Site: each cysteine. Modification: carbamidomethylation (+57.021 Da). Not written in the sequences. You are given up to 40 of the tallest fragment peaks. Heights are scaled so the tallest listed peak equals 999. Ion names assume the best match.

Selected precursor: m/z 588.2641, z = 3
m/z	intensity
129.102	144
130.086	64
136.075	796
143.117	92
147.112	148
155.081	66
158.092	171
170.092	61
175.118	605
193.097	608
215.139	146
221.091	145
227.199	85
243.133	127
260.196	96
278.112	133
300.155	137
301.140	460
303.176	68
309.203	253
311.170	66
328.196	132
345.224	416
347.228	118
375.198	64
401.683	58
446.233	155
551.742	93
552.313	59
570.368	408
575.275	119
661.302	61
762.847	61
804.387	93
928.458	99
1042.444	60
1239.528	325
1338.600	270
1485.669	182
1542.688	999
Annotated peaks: 136.075 = imm(Y), 158.092 = y1-17, 175.118 = y1, 193.097 = a2, 221.091 = b2, 278.112 = b3, 375.198 = y3, 446.233 = y4, 551.742 = y9(2+), 575.275 = y5, 661.302 = b6, 762.847 = y13-18(2+), 804.387 = y7, 1042.444 = b9-18, 1239.528 = y10, 1338.600 = y11, 1485.669 = y12, 1542.688 = y13
Best candidate: GYGFVHFETQEAAER + a sodium ion in place of a proton (+21.982 Da) (site open)
How sure: very likely
Protein: Polyadenylate-binding protein 1 (Pabpc1, Q9EPH8) | Position in protein: 139-153

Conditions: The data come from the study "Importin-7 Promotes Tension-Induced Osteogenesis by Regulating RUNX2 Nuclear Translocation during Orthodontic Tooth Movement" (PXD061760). Origin (species): Rattus norvegicus. Sample conditions: material: bone marrow mesenchymal stem cells (lysate); pull-down: anti-IPO7 antibody; extract: immunoprecipitate. Proteins were cut into peptides with trypsin. Recorded on Q Exactive. The peak lists were processed by MaxQuant, which moves fragments of known charge to their 1+ m/z.